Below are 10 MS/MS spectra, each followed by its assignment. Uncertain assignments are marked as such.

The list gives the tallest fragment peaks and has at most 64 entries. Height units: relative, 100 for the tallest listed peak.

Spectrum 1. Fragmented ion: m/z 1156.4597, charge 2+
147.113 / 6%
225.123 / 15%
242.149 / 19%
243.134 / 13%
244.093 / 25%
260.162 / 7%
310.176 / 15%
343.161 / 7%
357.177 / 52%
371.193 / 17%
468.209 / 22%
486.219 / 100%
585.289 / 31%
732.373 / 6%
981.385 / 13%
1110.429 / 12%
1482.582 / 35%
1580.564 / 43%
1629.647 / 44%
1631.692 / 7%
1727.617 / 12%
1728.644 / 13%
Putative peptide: [+42.0106]-SLQDVFGSDLEDS[+79.9663]DNEEYK 0.95
Monoisotopic mass: 2310.9053 Da; Matched intensity: 94%; Order not shown by the fragments: S1-L2, G7-E17
Marked peaks: y1 +K at 147.113, y2 +Y at 310.176, y13 at 1580.564, y14 +F at 1727.617, b2 +[+42.0106]-SL at 243.134, b3 +Q at 371.193, b4 +D at 486.219, b5 +V at 585.289, y8-H3PO4 at 981.385, y9-H3PO4 at 1110.429, y13-H3PO4 at 1482.582, y14-H3PO4 at 1629.647, b2-H2O at 225.123, b4-H2O at 468.209, LQ internal at 242.149, QD internal at 244.093, QDV internal at 343.161, LQD internal at 357.177

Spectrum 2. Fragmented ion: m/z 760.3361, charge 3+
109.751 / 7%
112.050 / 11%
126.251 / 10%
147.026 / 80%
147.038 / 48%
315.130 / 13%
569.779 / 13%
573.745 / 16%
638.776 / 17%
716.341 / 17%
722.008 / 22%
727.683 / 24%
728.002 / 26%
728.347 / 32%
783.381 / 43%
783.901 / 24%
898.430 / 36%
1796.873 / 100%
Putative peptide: TGS[+79.9663]SATEDQALNQIAHEAEAR 0.30; T[+79.9663]GSSATEDQALNQIAHEAEAR 0.15; TGSS[+79.9663]ATEDQALNQIAHEAEAR 0.10; something unlisted 0.45
Marked peaks (best match): y7 at 783.381, y10^2+ +NQI at 569.779, y16^2+ at 898.430, b4-H3PO4 at 315.130, precursor-H3PO4^3+ at 727.683

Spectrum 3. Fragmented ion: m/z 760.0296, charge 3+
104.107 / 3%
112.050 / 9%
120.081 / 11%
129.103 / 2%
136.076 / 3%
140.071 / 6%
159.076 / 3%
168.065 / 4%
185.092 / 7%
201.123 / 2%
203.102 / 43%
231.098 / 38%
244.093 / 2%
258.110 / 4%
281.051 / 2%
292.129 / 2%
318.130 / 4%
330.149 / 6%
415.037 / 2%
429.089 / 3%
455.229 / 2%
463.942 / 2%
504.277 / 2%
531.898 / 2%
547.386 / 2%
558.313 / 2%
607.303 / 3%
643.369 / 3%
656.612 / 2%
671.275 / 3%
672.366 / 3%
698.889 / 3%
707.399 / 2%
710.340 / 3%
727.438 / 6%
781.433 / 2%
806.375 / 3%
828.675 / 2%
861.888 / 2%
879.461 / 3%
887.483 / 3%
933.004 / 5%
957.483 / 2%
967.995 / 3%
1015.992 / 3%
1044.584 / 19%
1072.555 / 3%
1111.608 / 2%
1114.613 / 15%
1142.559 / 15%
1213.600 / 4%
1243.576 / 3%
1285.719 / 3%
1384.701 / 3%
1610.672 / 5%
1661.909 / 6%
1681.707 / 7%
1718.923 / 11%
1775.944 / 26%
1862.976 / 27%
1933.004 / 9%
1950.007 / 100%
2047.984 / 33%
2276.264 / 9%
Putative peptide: TESSGGTFQGIAPFKVS[+79.9663]VGSNK 0.95
Monoisotopic mass: 2277.0678 Da; Matched intensity: 69%; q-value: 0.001; Order not shown by the fragments: T1-E2, S4-I11, P13-V16, V18-K22
Marked peaks: y5 at 504.277, y6 +S[+79.9663] at 671.275, y10 at 1142.559, y11 +A at 1213.600, y11^2+ at 607.303, y20 at 2047.984, b2 +TE at 231.098, b3 +S at 318.130, y1-H2O at 129.103, y7-H3PO4 at 672.366, y10-H3PO4 at 1044.584, y11-H3PO4^2+ at 558.313, y13-H3PO4 at 1285.719, y13-H3PO4^2+ at 643.369, y14-H3PO4^2+ at 707.399, y16-H3PO4 at 1661.909, y17-H3PO4 at 1718.923, y18-H3PO4 at 1775.944, y19-H3PO4 at 1862.976, y20-H3PO4 at 1950.007, y20-NH3^2+ at 1015.992, a2 at 203.102, GT internal at 159.076, F immonium at 120.081

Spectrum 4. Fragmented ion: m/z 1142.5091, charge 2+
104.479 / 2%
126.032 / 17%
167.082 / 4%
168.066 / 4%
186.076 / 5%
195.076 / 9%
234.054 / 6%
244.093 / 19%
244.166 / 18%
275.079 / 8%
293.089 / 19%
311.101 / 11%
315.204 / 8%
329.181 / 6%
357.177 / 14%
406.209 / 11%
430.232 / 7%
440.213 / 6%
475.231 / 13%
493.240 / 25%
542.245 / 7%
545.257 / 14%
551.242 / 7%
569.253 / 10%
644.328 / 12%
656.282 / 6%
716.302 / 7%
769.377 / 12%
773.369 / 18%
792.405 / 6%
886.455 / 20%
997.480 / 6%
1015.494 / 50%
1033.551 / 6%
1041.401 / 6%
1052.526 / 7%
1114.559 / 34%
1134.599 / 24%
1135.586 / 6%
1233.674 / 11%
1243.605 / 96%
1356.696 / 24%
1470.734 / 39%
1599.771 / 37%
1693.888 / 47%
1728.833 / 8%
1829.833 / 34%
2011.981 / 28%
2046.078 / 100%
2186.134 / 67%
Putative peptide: SSS[+79.9663]ITEENIEVEIEVDDAPK 0.55; S[+79.9663]SSITEENIEVEIEVDDAPK 0.20; SS[+79.9663]SITEENIEVEIEVDDAPK 0.15
Marked peaks (best match): y2 +PK at 244.166, y3 +A at 315.204, y4 +D at 430.232, y5 +D at 545.257, y6 +V at 644.328, y7 +E at 773.369, y8 +I at 886.455, y9 +E at 1015.494, y10 +V at 1114.559, y11 +E at 1243.605, y12 +I at 1356.696, y13 +N at 1470.734, y14 +E at 1599.771, y15 +E at 1728.833, y16 +T at 1829.833, b9 at 1041.401, y9-H2O at 997.480, y18-H3PO4 at 2011.981, b3-H3PO4 at 244.093, b4-H3PO4 at 357.177, b7-H3PO4 at 716.302

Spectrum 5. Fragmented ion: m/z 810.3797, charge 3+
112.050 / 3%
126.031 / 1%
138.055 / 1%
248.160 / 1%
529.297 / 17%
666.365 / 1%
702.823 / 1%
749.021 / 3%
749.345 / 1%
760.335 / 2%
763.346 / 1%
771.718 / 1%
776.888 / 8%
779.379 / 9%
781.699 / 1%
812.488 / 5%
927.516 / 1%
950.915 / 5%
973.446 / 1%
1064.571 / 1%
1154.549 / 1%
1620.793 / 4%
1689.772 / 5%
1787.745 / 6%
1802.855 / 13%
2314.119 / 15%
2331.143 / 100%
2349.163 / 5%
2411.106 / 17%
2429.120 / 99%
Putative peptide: S[+79.9663]PSGRPQSPGGYNHDGLLPPSTK 0.45; SPSGRPQS[+79.9663]PGGYNHDGLLPPSTK 0.35; SPS[+79.9663]GRPQSPGGYNHDGLLPPSTK 0.05
Marked peaks (best match): y2 +TK at 248.160, y5 +PPS at 529.297, y8 +GLL at 812.488, y9 +D at 927.516, y10 +H at 1064.571, y15^2+ at 776.888, b17 at 1787.745, b18^2+ +L at 950.915, b8-H3PO4 at 779.379, b14-H3PO4^2+ at 702.823, b15-H3PO4^2+ at 760.335, b17-H3PO4 at 1689.772, b18-H3PO4 at 1802.855, precursor at 2429.120

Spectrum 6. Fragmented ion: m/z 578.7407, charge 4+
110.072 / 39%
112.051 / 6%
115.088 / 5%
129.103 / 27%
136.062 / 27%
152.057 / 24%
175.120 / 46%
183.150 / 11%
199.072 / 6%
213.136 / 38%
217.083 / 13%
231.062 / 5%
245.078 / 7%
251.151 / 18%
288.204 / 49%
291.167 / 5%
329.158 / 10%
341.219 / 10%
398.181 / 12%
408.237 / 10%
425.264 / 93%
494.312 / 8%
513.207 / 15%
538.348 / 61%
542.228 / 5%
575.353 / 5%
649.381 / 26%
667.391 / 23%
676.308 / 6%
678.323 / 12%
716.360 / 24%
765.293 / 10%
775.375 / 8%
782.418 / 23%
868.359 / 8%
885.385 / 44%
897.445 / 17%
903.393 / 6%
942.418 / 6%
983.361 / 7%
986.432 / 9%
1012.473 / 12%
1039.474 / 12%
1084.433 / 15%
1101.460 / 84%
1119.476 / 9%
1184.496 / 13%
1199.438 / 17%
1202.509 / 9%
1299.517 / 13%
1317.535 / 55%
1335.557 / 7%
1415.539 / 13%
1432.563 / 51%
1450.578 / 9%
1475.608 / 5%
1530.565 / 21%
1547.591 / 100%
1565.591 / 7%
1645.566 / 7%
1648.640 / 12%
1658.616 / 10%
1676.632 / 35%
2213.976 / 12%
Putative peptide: RGDS[+79.9663]DRTDTDTDDDELHLR 0.95
Monoisotopic mass: 2310.9350 Da; Matched intensity: 71%; Order not shown by the fragments: R1-D3, S4-D8, T9-D10
Marked peaks: y1 +R at 175.120, y2 +L at 288.204, y3 +H at 425.264, y3^2+ at 213.136, y4 +L at 538.348, y5 +E at 667.391, y6 +D at 782.418, y7 +D at 897.445, y8 +D at 1012.473, b3 +RGD at 329.158, b8 at 983.361, b10 +TD at 1199.438, b14 at 1645.566, y3-NH3 at 408.237, y5-H2O at 649.381, b4-H3PO4 at 398.181, b5-H3PO4 at 513.207, b8-H3PO4 at 885.385, b9-H3PO4 at 986.432, b10-H3PO4 at 1101.460, b11-H3PO4 at 1202.509, b12-H3PO4 at 1317.535, b13-H3PO4 at 1432.563, b14-H3PO4 at 1547.591, b15-H3PO4 at 1676.632, TD-H2O internal at 199.072, TD internal at 217.083, DD internal at 231.062, DE internal at 245.078, LH internal at 251.151, H immonium at 110.072

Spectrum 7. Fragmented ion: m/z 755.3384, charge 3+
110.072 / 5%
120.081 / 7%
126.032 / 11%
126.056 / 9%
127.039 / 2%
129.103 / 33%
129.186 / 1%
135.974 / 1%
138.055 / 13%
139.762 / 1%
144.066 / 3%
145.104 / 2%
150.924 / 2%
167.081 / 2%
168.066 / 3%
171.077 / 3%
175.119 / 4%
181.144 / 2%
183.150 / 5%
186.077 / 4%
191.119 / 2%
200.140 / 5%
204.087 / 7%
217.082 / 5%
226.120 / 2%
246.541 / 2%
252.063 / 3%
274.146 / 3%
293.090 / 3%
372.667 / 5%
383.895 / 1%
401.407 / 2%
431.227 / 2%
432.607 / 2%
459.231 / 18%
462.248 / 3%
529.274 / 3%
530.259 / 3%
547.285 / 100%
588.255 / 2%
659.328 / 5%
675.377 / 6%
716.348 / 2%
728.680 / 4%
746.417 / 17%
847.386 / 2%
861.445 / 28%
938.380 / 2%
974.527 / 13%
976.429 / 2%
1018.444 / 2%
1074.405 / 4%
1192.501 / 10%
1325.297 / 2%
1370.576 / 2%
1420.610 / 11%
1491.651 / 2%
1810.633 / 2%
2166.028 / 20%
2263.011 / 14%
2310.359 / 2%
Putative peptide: FASRQS[+79.9663]GMESELDAKPTSSR 0.95
Monoisotopic mass: 2262.9940 Da; Matched intensity: 55%; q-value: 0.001; Order not shown by the fragments: F1-R4, Q5-E9, S10-E11, P16-S19
Marked peaks: y1 +R at 175.119, y5 at 547.285, y5^2+ at 274.146, y6 +K at 675.377, y7 +A at 746.417, y8 +D at 861.445, y8^2+ at 431.227, y9 +L at 974.527, b4 at 462.248, b9 at 1074.405, y5-H2O at 529.274, y5-NH3 at 530.259, b6-H3PO4 at 659.328, b7-H3PO4 at 716.348, b8-H3PO4 at 847.386, b9-H3PO4 at 976.429, b11-H3PO4 at 1192.501, b13-H3PO4 at 1420.610, b14-H3PO4 at 1491.651, a2 at 191.119, AK internal at 200.140, ES internal at 217.082, F immonium at 120.081

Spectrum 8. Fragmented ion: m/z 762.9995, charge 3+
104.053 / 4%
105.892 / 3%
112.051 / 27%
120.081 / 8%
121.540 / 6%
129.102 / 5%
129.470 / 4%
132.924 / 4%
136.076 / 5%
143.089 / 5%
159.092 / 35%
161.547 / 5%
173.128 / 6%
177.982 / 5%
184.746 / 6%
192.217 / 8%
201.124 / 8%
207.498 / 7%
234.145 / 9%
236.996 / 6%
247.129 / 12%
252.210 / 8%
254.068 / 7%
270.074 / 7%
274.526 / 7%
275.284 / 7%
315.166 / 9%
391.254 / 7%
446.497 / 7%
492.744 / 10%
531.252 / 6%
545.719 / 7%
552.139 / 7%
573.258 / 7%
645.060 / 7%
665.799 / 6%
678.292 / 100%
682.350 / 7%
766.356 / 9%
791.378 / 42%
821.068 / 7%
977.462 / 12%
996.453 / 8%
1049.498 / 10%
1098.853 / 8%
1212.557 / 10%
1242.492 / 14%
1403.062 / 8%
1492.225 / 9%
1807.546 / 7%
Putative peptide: KADPSAMES[+79.9663]IEAWLGEEESK 0.55; KADPS[+79.9663]AMESIEAWLGEEESK 0.35
Marked peaks (best match): y2 +SK at 234.145, y6 at 678.292, y7 +L at 791.378, y8 +W at 977.462, b3 +KAD at 315.166, y1-H2O at 129.102, b12-H3PO4 at 1212.557, M immonium at 104.053, W immonium at 159.092

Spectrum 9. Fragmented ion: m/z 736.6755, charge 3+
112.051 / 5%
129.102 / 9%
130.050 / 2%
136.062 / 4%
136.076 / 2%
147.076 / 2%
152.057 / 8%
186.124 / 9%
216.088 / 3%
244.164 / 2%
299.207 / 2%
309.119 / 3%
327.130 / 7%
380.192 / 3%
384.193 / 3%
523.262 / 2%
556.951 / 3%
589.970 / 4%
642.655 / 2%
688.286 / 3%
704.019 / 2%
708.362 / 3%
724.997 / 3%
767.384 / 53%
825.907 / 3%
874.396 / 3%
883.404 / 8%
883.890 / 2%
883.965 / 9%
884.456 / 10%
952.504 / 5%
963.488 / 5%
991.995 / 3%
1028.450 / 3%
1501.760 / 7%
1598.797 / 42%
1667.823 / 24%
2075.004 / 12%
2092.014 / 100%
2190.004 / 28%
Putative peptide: QGGTVS[+79.9663]PSGYELGKPFFSGGR 0.90
Monoisotopic mass: 2207.0048 Da; Matched intensity: 40%; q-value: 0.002; Order not shown by the fragments: Q1-V5, S8-L12, G13-K14, P15-F16, F17-R21
Marked peaks: y5 at 523.262, y7 +PF at 767.384, y7^2+ at 384.193, y9 +GK at 952.504, y14 at 1501.760, y15 +P at 1598.797, y16^2+ +S[+79.9663] at 883.404, y16-H3PO4 at 1667.823, y16-H2O^2+ at 874.396, b4-NH3 at 327.130, precursor-H3PO4^3+ at 704.019, LGK internal at 299.207, Y immonium at 136.076

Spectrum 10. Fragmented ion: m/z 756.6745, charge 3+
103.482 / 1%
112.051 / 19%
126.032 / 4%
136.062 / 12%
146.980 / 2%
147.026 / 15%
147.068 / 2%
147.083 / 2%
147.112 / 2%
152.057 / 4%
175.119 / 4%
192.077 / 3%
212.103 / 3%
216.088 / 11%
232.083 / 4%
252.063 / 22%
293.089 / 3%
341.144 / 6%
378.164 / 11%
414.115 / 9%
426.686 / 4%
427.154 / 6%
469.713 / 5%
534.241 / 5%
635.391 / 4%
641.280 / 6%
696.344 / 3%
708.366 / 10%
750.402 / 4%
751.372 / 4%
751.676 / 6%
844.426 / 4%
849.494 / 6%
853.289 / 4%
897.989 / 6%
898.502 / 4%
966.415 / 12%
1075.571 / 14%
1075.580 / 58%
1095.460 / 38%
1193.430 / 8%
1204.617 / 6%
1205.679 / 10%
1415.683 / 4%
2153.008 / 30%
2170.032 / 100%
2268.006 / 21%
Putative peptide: S[+79.9663]RDYHNPNEPEVDVITFR 0.99
Monoisotopic mass: 2267.0008 Da; Matched intensity: 40%; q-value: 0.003; Order not shown by the fragments: S1-N6, P7-N8, P10-E11, V14-F17
Marked peaks: y1 +R at 175.119, y5 at 635.391, y6 +D at 750.402, y7 +V at 849.494, y9 +PE at 1075.580, y10 +E at 1204.617, y12^2+ +PN at 708.366, b6 at 853.289, b6^2+ at 427.154, b9 +PNE at 1193.430, b4-NH3^2+ at 293.089, b5-H3PO4 at 641.280, b6-H3PO4^2+ at 378.164, b7-H3PO4^2+ at 426.686, b8-H3PO4 at 966.415, b9-H3PO4 at 1095.460, precursor at 2268.006, PNE internal at 341.144

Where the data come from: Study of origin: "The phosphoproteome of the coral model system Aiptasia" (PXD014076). The biological source of the sample is Exaiptasia diaphana. The sample was digested using trypsin. Peaks come from MaxQuant's processed lists, in which most multiply charged fragments are given as 1+.